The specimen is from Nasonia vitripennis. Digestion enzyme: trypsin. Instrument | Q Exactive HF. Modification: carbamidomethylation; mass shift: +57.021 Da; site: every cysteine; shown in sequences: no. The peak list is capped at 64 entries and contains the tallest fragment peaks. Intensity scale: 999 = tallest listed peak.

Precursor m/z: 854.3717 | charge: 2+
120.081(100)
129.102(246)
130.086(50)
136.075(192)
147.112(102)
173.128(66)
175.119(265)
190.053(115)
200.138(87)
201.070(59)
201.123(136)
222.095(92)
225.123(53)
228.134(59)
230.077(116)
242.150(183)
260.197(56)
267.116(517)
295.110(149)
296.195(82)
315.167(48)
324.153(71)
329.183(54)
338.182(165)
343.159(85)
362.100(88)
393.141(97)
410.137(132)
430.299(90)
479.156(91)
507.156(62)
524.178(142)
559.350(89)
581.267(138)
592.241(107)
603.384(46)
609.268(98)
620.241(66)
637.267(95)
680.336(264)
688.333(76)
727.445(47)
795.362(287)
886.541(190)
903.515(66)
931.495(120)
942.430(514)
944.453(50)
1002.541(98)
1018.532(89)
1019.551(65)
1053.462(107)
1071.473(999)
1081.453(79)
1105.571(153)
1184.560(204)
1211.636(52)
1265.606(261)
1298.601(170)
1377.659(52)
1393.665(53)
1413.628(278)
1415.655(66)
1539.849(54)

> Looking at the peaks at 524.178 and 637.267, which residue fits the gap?
The two peaks differ by 113.089; this matches leucine or isoleucine (L/I), residue mass 113.084.

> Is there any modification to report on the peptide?
No reportable modification.

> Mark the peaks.
imm F 120.081
imm Y 136.075
y1 175.119
int. NI-CO 200.138
int. NI 228.134
int. DN 230.077
a2 267.116
b2 295.110
y2 338.182
int. DNI 343.159
int. YDN 393.141
b3 410.137
b4-NH3 507.156
b4 524.178
y4 581.267
a5 609.268
b5-NH3 620.241
b5 637.267
y5 680.336
y6 795.362
y7 942.430
y8-H2O 1053.462
y8 1071.473
y9 1184.560
y10 1298.601
y11 1413.628

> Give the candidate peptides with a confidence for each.
MYDNIEFDVNEYR (99%)

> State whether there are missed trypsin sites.
None.